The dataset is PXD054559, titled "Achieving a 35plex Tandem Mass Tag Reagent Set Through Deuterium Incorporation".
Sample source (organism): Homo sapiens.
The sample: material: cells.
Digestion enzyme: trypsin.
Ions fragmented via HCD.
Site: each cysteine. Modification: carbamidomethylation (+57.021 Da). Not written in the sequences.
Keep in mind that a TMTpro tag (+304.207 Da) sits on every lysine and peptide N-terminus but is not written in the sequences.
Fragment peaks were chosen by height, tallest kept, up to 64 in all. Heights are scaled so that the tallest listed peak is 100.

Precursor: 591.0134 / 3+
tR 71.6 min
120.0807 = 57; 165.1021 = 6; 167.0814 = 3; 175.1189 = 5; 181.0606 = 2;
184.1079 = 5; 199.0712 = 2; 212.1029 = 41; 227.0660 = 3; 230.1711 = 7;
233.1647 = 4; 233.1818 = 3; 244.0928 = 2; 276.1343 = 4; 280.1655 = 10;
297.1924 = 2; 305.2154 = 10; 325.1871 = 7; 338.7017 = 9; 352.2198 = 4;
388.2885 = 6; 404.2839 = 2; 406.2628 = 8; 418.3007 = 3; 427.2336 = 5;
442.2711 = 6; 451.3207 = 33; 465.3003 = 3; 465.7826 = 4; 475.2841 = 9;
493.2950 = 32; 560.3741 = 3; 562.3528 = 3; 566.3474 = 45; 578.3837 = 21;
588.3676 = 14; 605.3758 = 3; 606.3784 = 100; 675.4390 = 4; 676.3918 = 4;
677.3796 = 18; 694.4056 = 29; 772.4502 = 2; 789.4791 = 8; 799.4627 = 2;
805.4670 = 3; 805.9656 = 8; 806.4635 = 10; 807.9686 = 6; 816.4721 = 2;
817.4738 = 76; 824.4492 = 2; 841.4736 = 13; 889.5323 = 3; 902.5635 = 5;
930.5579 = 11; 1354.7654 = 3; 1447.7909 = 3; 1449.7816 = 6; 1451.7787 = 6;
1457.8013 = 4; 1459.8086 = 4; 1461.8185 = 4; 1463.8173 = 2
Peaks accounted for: 120.0807: imm(F), 184.1079: int. PN-CO, 212.1029: int. PN, 244.0928: int. QD, 276.1343: int. FQ, 305.2154: tag ion, 325.1871: int. LPN, 338.7017: y3-H2O++, 406.2628: b1, 451.3207: y1, 465.3003: a2, 475.2841: b2-H2O, 493.2950: b2, 566.3474: y2, 578.3837: a3, 588.3676: b3-H2O, 606.3784: b3, 676.3918: y3-H2O, 677.3796: y3-NH3, 694.4056: y3, 789.4791: a5, 799.4627: b5-H2O, 817.4738: b5, 824.4492: y4-NH3, 841.4736: y4, 902.5635: a6, 930.5579: b6
Ranking:
  TSLPNLFQDK	99%
Molecular formula: C68[13C]14H133N15[15N]4O23
Cleavages seen: 8 of 9
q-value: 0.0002
Protein match: Ubiquitin carboxyl-terminal hydrolase 48 (USP48, Q86UV5)
Residues: 718-727
Neutral mass: 1770.018 Da
Residues whose order the peaks leave open: P4-N5